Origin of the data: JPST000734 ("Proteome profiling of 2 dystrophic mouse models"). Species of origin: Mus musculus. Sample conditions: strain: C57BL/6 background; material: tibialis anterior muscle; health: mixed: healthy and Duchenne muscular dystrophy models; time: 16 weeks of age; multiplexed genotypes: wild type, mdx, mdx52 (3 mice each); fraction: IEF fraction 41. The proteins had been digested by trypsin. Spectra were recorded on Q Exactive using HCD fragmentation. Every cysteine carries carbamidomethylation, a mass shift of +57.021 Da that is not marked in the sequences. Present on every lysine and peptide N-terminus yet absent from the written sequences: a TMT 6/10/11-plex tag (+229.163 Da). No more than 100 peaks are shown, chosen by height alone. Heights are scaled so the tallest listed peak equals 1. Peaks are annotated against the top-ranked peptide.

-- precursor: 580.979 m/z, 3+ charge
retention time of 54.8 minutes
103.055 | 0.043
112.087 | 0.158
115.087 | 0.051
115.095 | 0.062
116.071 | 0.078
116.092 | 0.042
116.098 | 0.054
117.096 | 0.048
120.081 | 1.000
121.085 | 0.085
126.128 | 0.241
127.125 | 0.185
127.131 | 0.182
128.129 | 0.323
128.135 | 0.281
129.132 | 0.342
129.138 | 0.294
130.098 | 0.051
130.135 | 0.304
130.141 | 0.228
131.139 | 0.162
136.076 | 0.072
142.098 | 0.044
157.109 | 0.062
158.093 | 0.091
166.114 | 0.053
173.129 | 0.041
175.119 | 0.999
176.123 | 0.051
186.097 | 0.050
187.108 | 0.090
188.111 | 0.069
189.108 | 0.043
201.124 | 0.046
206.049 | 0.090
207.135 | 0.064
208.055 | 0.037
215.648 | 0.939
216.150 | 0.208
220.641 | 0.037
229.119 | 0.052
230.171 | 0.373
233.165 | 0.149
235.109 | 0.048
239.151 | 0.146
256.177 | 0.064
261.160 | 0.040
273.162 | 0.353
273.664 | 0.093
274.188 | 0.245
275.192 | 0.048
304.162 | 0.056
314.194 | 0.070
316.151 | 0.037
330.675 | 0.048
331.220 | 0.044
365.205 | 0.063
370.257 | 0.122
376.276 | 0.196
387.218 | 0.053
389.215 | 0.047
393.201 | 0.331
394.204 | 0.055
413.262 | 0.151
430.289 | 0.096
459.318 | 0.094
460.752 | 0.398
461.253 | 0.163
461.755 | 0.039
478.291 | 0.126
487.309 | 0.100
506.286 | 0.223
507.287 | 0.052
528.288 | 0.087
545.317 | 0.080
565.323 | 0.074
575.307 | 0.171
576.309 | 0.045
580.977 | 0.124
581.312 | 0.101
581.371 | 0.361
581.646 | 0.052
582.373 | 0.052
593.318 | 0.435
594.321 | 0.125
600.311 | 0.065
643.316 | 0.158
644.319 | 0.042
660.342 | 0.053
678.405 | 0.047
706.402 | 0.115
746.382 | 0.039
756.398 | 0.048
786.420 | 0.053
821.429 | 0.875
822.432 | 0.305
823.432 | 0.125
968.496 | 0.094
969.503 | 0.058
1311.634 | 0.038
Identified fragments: 120.08 -> F immonium; 175.12 -> y_1+; 215.65 -> y_3++; 821.43 -> b_5+; 593.32 -> b_3+; 460.75 -> y_7++; 230.17 -> whole tag; 273.16 -> y_4++; 129.13 -> reporter; 393.20 -> b_1+; 128.13 -> reporter; 822.43 -> b_5+ 13C; 130.14 -> reporter; 129.14 -> reporter; 128.14 -> reporter; 126.13 -> reporter; 130.14 -> reporter; 506.29 -> b_2+; 216.15 -> y_3++ 13C; 127.13 -> reporter; 127.13 -> reporter; 575.31 -> prec-NH3+++; 461.25 -> y_7++ 13C; 131.14 -> reporter; 112.09 -> R-NH3 immonium; 643.32 -> y_5-NH3+; 413.26 -> y_3-NH3+; 233.17 -> int FL-CO; 478.29 -> a_2+; 823.43 -> b_5+ 13C2; 594.32 -> b_3+ 13C; 580.98 -> prec+++; 706.40 -> b_4+; 581.31 -> prec+++ 13C; 430.29 -> y_3+; 968.50 -> b_6+; 273.66 -> y_4++ 13C; 158.09 -> y_1-NH3+; 528.29 -> y_4-NH3+; 121.09 -> F immonium 13C; 545.32 -> y_4+; 565.32 -> a_3+; 314.19 -> y_2-NH3+; 207.14 -> y_3-NH3++; 256.18 -> int VR; 365.21 -> a_1+; 157.11 -> y_1-H2O+; 969.50 -> b_6+ 13C; 394.20 -> b_1+ 13C; 660.34 -> y_5+; 387.22 -> y_6++; 166.11 -> y_2++; 507.29 -> b_2+ 13C; 581.65 -> prec+++ 13C2; 229.12 -> int LD; 176.12 -> y_1+ 13C; 330.68 -> y_5++; 756.40 -> y_6-NH3+; 678.41 -> a_4+; 201.12 -> int LS; 331.22 -> y_2+; 644.32 -> y_5-NH3+ 13C; 173.13 -> int LS-CO; 261.16 -> int FL; 461.76 -> y_7++ 13C2; 1311.63 -> b_9+; 316.15 -> int SLD
Sequences that fit:
* M[Dioxidation]LSLDFLDDVRR (0.90)
Modified residues: dioxidation on M1
Formula: C72[13C]4H126N19[15N]O24S
Matched intensity: 82%
Bonds covered: 11 of 11
Protein match: Signal peptidase complex catalytic subunit SEC11A (Sec11a, Q9R0P6)